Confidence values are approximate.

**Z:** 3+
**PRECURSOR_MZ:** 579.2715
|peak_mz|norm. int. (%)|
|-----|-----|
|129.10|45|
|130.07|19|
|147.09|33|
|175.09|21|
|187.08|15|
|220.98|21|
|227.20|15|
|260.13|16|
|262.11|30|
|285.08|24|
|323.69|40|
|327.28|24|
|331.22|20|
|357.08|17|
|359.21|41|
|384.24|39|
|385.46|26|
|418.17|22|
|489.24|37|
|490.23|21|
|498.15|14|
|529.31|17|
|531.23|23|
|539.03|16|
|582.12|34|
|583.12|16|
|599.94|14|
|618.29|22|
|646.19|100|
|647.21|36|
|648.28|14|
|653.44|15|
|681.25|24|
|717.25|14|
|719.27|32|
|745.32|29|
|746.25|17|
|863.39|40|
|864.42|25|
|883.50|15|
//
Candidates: {"M[Oxidation]HVM[Oxidation]DVQGSTEASAIK": "99%"}
Mods: oxidation on M1 and oxidation on M4
Elemental formula: C70H118N20O27S2
Matched intensity: 59%
Species: Rattus norvegicus
Order not shown by the fragments: M1-H2, G8-S9
Identified fragments: y1-H2O 129.10, y1 147.09, y2 260.13, b2 285.08, b5 2+ 323.69, y3 331.22, b3 384.24, y4 418.17, y5 489.24, b4 531.23, y6 618.29, b5 646.19, b5 M+1 647.21, a6 or y14-H2O 2+ 717.25, y7 719.27, b6 745.32, b6 M+1 746.25, y9 863.39, y9 M+1 864.42

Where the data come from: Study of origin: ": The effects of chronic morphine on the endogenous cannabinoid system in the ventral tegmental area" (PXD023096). This sample is of Rattus norvegicus origin. Recorded for this sample: strain: Sprague Dawley; material: ventral tegmental area tissue; extract: RIPA lysate, SDS-PAGE in-gel trypsin digest. Instrument = Orbitrap Fusion Lumos. Fragments were measured at unit resolution, so match them within 0.5 m/z.